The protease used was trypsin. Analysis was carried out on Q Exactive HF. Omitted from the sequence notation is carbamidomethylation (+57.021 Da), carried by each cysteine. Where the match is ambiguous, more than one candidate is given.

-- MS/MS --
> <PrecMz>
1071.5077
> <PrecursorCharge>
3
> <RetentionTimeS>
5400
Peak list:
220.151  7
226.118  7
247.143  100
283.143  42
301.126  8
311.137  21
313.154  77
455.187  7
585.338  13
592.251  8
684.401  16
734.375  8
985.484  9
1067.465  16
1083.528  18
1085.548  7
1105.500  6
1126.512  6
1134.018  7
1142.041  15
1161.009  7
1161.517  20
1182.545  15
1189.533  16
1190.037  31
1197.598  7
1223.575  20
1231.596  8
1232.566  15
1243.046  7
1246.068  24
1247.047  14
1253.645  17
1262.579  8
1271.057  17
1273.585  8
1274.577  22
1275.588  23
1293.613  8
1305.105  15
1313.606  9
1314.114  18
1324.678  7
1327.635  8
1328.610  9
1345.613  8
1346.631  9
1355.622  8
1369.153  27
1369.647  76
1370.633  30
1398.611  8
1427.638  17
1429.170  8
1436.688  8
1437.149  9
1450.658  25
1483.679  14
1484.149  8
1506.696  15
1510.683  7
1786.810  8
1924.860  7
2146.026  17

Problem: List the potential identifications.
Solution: VFLGPAVEGDKYDDYSYLLHYYQYFF, probability 0.99

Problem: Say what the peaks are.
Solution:
226.12 → GPA internal
247.14 → b2
313.15 → y2
455.19 → YYQ internal
585.34 → b6
592.25 → HYYQ internal
684.40 → b7
985.48 → b10
1067.47 → y7
1105.50 → y16-H2O++
1142.04 → b20++
1223.58 → b21++
1293.61 → y9
1305.11 → b22++
1369.15 → b23++
1369.65 → b23++ 13C
1398.61 → y22++
1450.66 → b24++
1483.68 → y24++
1506.70 → b14
2146.03 → b19